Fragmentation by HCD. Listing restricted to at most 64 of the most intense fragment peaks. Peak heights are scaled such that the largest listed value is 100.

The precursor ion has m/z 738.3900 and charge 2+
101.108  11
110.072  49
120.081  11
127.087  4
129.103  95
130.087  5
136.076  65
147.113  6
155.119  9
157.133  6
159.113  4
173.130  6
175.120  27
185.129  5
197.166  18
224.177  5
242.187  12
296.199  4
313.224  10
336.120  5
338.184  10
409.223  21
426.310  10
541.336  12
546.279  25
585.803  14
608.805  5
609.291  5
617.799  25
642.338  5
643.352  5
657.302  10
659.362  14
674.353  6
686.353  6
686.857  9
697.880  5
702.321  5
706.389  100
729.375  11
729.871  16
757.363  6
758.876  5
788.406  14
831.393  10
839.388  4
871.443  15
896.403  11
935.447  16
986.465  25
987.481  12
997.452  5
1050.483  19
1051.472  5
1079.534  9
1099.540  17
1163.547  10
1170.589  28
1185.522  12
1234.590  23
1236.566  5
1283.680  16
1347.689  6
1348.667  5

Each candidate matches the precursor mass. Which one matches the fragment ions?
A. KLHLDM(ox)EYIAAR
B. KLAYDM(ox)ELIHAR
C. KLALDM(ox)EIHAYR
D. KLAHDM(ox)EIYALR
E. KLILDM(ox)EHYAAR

Best fit: C

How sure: confident, 99%
Annotated peaks: {"101.108": "a1+", "110.072": "immonium H", "136.076": "immonium Y", "157.133": "internal-LA-CO", "175.120": "y1+", "185.129": "internal-LA", "224.177": "b2-H2O+", "242.187": "b2+", "296.199": "b3-NH3+", "313.224": "b3+", "338.184": "y2+", "409.223": "y3+", "426.310": "b4+", "541.336": "b5+", "546.279": "y4+", "585.803": "y10-CH4SO++", "609.291": "y10-NH3++", "617.799": "y10++", "642.338": "y5-NH3+", "659.362": "y5+", "674.353": "y11++", "706.389": "p-CH4SO++", "729.375": "p-H2O++", "729.871": "p-NH3++", "788.406": "y6+", "871.443": "y7-CH4SO+", "935.447": "y7+", "1050.483": "y8+", "1163.547": "y9+", "1170.589": "y10-CH4SO+", "1234.590": "y10+", "1283.680": "y11-CH4SO+", "1347.689": "y11+"}